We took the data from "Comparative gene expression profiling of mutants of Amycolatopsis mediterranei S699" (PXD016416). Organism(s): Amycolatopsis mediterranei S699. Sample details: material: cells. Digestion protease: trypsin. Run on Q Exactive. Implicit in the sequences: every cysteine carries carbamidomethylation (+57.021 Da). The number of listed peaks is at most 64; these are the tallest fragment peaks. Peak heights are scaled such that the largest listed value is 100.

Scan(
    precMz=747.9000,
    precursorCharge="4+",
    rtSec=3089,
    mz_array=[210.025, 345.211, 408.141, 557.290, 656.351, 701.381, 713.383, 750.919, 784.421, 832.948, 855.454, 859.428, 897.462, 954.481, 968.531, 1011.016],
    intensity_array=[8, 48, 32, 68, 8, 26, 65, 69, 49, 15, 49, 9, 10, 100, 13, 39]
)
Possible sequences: {"VKGLPQGHGLNAATGVYEDLLAAGVPDPTK": 0.90}
Mods: none
Chemical formula: C133H214N36O42
Theoretical neutral mass: 2987.5716 Da
Share of listed intensity explained: 93%
Bonds covered: 10 of 29
Protein match: Chaperonin GroEL (groEL, A0A9R0UDX7)
Protein positions: 467-496
Species: Amycolatopsis mediterranei
Order taken from the database: V1-G15, Y17-D19, P26-D27, P28-K30
Fragment ions: 345.211 [y3 +PTK], 557.290 [y5 +PD], 656.351 [y6 +V], 713.383 [y7 +G], 784.421 [y8 +A], 855.454 [y9 +A], 968.531 [y10 +L], 701.381 [b15(2+)], 750.919 [b16(2+) +V], 954.481 [b19(2+) +YED], 1011.016 [b20(2+) +L], 408.141 [YED internal]